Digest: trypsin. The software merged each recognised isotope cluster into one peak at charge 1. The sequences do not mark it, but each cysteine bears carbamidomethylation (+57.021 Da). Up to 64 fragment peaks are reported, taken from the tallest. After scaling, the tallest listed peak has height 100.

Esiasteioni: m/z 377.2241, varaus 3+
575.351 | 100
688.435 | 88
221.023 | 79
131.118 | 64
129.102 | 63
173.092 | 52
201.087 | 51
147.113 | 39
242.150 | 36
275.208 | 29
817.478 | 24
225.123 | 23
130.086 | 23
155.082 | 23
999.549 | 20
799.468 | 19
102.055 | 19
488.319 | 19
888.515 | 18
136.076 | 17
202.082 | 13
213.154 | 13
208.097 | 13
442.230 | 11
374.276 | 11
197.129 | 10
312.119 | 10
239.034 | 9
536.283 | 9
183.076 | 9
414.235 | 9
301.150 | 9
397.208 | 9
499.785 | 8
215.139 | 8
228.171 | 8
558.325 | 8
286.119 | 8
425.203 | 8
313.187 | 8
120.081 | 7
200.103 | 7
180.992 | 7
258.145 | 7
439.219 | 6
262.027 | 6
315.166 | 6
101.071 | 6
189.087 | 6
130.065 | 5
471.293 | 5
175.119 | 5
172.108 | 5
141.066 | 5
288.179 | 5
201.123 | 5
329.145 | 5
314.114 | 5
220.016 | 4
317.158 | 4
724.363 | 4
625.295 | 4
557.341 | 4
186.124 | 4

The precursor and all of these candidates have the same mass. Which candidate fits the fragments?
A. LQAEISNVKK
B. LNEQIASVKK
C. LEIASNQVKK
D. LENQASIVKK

The answer is A. Matched b and y ions per candidate: 12 for A, 3 for B, 3 for C and 3 for D.

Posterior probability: 0.99
Marked peaks:
101.071 imm. Q
102.055 imm. E
129.102 y1-H2O
130.086 y1-NH3
147.113 y1
172.108 int(QA-CO)
173.092 int(AE-CO)
183.076 int(AE-H2O)
200.103 int(QA)
201.087 int(AE)
201.123 int(IS)
202.082 int(SN)
225.123 b2-NH3
228.171 int(VK)
242.150 b2
275.208 y2
288.179 y5++
301.150 int(SNV)
313.187 b3
315.166 int(ISN)
329.145 int(QAE)
374.276 y3
414.235 a4
425.203 b4-NH3
442.230 b4
471.293 y4-NH3
488.319 y4
499.785 y9-H2O++
557.341 y5-H2O
558.325 y5-NH3
575.351 y5
688.435 y6
799.468 y7-H2O
817.478 y7
888.515 y8
999.549 y9-NH3